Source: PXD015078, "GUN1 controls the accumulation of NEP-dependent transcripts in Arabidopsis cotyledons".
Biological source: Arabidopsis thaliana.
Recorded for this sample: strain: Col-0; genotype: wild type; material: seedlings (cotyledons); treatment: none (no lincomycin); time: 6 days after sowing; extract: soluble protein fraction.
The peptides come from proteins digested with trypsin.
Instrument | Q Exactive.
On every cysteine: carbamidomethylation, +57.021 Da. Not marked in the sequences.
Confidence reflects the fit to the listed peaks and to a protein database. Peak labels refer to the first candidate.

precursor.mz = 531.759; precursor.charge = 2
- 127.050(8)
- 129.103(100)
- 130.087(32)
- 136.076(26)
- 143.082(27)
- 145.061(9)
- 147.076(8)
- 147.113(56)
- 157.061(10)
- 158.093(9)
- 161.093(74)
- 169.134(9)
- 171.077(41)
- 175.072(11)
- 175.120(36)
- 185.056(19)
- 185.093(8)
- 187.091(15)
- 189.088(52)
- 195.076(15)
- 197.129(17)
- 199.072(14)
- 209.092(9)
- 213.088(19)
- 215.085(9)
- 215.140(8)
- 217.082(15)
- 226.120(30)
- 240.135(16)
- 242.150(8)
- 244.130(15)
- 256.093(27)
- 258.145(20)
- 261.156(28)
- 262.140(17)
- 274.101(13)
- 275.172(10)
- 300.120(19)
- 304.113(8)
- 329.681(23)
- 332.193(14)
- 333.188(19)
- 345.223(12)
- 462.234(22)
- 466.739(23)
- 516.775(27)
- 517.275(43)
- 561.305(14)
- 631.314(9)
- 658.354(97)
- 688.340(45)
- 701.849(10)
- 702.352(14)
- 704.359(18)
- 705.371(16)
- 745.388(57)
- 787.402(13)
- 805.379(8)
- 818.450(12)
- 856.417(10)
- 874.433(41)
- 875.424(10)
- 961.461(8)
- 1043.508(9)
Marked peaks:
175.120,y1 +R
333.188,y3 +AS
462.234,y4 +E
561.305,y5 +V
658.354,y6 +P
329.681,y6++
745.388,y7 +S
874.433,y8 +E
961.461,y9 +S
189.088,b2 +TS
158.093,y1-NH3
856.417,y8-H2O
171.077,b2-H2O
300.120,b3-H2O
161.093,a2
304.113,int(SES)
Candidate: TSESPVEASR
Probability: 0.99
Lower-ranked matches: none found
Theoretical neutral mass: 1061.4989 Da
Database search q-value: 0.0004
Observed mass: 1061.503 Da
Order taken from the database: A8-S9